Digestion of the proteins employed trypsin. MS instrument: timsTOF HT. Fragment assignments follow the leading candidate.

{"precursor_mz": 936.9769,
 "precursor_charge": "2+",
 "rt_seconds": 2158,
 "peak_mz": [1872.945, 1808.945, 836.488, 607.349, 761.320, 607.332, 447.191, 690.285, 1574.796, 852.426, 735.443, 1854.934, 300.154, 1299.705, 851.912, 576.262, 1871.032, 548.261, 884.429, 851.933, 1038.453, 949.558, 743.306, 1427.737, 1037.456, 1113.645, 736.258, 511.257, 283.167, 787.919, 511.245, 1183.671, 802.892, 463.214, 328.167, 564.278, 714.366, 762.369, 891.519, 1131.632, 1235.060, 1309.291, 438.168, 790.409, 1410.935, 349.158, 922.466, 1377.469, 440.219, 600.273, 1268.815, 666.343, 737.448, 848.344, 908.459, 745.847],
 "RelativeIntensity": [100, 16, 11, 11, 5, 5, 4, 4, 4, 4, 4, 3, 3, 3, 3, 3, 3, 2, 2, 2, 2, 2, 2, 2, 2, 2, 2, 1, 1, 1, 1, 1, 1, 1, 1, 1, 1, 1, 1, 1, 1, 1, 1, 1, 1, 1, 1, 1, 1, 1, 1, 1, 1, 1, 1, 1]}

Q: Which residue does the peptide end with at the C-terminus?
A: Lysine, written K.

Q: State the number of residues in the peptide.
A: Number of residues: 17.

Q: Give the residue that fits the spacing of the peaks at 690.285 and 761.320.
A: Gap: 71.035 | Match: alanine (A) | Residue mass: 71.037

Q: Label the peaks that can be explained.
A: y5 = 607.349, y6 +K = 735.443, y7 +T = 836.488, y8 +I = 949.558, y10 +AY = 1183.671, y15^2 = 851.912, y16^2 +L = 908.459, b3 +GLE = 300.154, b4 +M[Oxidation] = 447.191, b7 +GAD = 690.285, b8 +A = 761.320, b10 +YI = 1037.456, b8-18 = 743.306, p = 1872.945, b10 isotope = 1038.453

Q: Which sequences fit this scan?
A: GLEM[Oxidation]GADAYITKPYSIK
P(correct): 0.99

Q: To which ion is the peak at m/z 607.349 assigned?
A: Identity of m/z 607.349: y5 - the last 5 residues (PYSIK), charge 1+.

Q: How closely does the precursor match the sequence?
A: Theoretical m/z 936.9742; mass error +2.9 ppm.